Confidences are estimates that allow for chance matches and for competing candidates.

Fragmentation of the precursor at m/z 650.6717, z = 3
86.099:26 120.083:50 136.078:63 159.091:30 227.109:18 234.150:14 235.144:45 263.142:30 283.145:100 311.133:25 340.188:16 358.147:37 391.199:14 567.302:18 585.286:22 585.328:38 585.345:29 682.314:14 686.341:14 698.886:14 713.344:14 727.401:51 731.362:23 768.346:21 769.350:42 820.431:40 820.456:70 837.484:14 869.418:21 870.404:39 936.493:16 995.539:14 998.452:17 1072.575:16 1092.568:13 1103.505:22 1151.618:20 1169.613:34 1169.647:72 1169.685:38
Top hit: YFWGNLPGMNRPVIASK
Estimated probability: 0.90
Could also be: nothing close
Mods: none
Molecular formula: C91H136N24O22S
Monoisotopic mass: 1948.9982 Da
Bonds covered: 5 of 16
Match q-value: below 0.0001
Protein: DNA (cytosine-5)-methyltransferase 3B (DNMT3B, Q9UBC3)
Measured neutral mass: 1948.993 Da
Matched peaks: 283.145 a(2) | 1169.647 y(11) | 136.078 immonium Y | 727.401 y(14) 2+ | 120.083 immonium F | 820.431 y(15) 2+ | 585.328 y(11) 2+ | 358.147 int. WGN | 159.091 immonium W | 86.099 immonium L/I | 311.133 b(2) | 1151.618 y(11)-H2O | 1072.575 y(10) | 698.886 y(13) 2+

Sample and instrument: The sample was prepared from Homo sapiens. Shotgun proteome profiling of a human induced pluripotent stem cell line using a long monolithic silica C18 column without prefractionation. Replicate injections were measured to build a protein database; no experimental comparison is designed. Recorded for this sample: material: induced pluripotent stem cells; strain: 32R1-P32. Protease used: trypsin. The mass spectrometer was TripleTOF 5600.